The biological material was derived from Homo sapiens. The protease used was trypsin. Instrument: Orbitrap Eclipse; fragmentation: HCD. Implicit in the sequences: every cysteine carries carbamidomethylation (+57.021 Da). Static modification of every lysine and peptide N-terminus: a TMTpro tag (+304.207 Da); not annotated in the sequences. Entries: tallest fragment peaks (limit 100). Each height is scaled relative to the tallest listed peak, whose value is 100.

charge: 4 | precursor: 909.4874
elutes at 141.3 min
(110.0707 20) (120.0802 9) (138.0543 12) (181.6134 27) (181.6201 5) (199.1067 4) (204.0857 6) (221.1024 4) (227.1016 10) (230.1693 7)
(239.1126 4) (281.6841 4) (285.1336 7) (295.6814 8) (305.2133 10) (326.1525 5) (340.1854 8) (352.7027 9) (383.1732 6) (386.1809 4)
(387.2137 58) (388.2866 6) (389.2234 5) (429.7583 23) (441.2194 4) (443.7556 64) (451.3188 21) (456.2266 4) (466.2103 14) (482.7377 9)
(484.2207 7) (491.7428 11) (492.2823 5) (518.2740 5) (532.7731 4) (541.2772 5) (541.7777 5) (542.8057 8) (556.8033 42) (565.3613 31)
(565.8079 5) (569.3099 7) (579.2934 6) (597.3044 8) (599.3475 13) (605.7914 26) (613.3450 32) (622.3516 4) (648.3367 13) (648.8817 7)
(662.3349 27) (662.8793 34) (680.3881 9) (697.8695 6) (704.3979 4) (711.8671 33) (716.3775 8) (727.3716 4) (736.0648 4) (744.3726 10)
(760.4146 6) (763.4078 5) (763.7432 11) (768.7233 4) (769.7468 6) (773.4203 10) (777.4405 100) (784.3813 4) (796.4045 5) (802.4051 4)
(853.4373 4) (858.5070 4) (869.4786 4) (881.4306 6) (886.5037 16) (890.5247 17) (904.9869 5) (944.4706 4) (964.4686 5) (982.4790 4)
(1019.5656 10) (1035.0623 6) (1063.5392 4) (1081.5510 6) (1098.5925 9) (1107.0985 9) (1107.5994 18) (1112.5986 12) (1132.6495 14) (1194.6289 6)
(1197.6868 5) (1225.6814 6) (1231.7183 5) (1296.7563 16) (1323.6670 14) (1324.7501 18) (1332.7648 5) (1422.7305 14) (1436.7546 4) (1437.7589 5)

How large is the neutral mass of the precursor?
The expression (m/z − 1.00728) × 4 evaluates to 3633.920 Da.

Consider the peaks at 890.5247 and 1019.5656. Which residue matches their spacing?
Gap: 129.0409 | Match: glutamate (E) | Residue mass: 129.0426

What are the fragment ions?
m/z 110.0707: immonium H
m/z 120.0802: immonium F
m/z 199.1067: internal PE-CO
m/z 221.1024: internal HT-H2O
m/z 227.1016: internal PE
m/z 239.1126: internal HT
m/z 285.1336: internal FH
m/z 295.6814: b2²⁺
m/z 305.2133: intact tag
m/z 326.1525: internal PPM
m/z 340.1854: internal LPE
m/z 352.7027: b3²⁺
m/z 383.1732: internal PPMG
m/z 386.1809: internal FHT
m/z 387.2137: b4-H3PO4²⁺
m/z 389.2234: y4²⁺
m/z 443.7556: b5-H3PO4²⁺
m/z 451.3188: y1
m/z 484.2207: internal PPMGT
m/z 492.2823: b6-H3PO4²⁺
m/z 556.8033: b7-H3PO4²⁺
m/z 565.3613: y2
m/z 597.3044: internal PPMGTL
m/z 605.7914: b7²⁺
m/z 613.3450: b8-H3PO4²⁺
m/z 662.3349: b8²⁺
m/z 662.8793: b9-H3PO4²⁺
m/z 680.3881: y3
m/z 704.3979: b3
m/z 711.8671: b9²⁺
m/z 760.4146: y4-NH3
m/z 773.4203: b4-H3PO4
m/z 777.4405: y4
m/z 886.5037: b5-H3PO4
m/z 890.5247: y5
m/z 904.9869: parent-H2O⁴⁺
m/z 944.4706: b14-H2O²⁺
m/z 1019.5656: y6
m/z 1098.5925: y17-NH3²⁺
m/z 1107.0985: y17²⁺
m/z 1107.5994: y17²⁺ iso1
m/z 1112.5986: b7-H3PO4
m/z 1132.6495: y7
m/z 1225.6814: b8-H3PO4
m/z 1231.7183: y8
m/z 1323.6670: b8
m/z 1324.7501: b9-H3PO4
m/z 1332.7648: y9
m/z 1422.7305: b9

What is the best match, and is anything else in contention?
RENS[+79.9663]LPEIVPPMGTLFHTVLELPDNK
Conf.: 0.99